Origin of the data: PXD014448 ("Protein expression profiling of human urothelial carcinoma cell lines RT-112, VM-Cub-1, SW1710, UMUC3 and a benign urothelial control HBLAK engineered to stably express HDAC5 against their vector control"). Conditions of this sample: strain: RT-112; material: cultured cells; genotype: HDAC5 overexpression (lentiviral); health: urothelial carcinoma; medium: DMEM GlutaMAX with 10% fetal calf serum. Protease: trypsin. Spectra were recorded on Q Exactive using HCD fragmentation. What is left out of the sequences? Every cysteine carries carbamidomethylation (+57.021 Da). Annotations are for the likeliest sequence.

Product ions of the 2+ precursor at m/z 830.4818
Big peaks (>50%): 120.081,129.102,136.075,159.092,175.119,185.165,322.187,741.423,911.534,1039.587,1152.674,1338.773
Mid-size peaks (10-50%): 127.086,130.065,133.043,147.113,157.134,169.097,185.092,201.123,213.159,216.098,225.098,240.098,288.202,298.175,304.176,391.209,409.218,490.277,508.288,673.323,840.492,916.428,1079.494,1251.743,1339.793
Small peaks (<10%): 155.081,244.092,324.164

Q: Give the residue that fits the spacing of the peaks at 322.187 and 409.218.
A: The distance between the peaks is 87.031, which fits the residue mass of serine (S), 87.032.

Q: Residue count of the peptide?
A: The peptide has 15 residues.

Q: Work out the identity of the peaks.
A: [(175.119, "y1"), (288.202, "y2"), (741.423, "y6"), (840.492, "y7"), (911.534, "y8"), (1039.587, "y9"), (1152.674, "y10"), (1251.743, "y11"), (1338.773, "y12"), (322.187, "b3"), (409.218, "b4"), (508.288, "b5"), (304.176, "b3-18"), (391.209, "b4-18"), (490.277, "b5-18"), (157.134, "a2"), (185.165, "internal VL-28"), (213.159, "internal VL"), (216.098, "internal NE-28"), (225.098, "internal HS"), (244.092, "internal NE"), (324.164, "internal HSV")]

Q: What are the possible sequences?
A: ALHSVLQAVPLNELR [very strong]

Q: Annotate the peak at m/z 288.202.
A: Peak at m/z 288.202, assigned y2: the last 2 residues (LR), charge 1+.